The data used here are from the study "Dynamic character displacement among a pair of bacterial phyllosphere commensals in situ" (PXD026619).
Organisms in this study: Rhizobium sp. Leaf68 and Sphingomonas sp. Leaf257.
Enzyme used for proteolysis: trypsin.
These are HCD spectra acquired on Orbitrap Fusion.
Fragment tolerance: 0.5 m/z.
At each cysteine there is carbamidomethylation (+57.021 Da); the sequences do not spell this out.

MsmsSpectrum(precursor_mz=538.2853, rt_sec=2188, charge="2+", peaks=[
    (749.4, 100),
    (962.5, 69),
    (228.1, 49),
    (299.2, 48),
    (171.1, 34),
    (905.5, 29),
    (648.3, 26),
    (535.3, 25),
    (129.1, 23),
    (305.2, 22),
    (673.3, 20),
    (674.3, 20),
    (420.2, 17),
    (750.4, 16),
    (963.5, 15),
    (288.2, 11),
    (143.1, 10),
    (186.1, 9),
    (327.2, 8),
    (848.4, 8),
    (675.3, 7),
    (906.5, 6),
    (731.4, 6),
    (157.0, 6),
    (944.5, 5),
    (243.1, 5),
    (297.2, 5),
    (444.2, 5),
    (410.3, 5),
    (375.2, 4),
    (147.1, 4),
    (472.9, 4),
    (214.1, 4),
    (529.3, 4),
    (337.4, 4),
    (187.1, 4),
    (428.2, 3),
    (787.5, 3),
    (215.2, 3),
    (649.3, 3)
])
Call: IGGVTLDDGTK, probability 0.99
Modified residues: none; Monoisotopic mass: 1074.5557 Da; Precursor error: +0.3 ppm; Intensity explained: 86%; Stretches of unproven order: G9-T10
Assigned peaks: 129.1 y1-H2O, 143.1 a2, 147.1 y1, 171.1 b2, 228.1 b3, 288.2 y3-NH3, 299.2 a4, 305.2 y3, 327.2 b4, 375.2 y7^2, 410.3 b5-H2O, 420.2 y4, 428.2 b5, 444.2 y9-H2O^2, 472.9 y10-H2O^2, 529.3 prec-H2O^2, 535.3 y5, 648.3 y6, 649.3 y6 M+1, 731.4 y7-H2O, 749.4 y7, 750.4 y7 M+1, 848.4 y8, 905.5 y9, 906.5 y9 M+1, 944.5 y10-H2O, 962.5 y10, 963.5 y10 M+1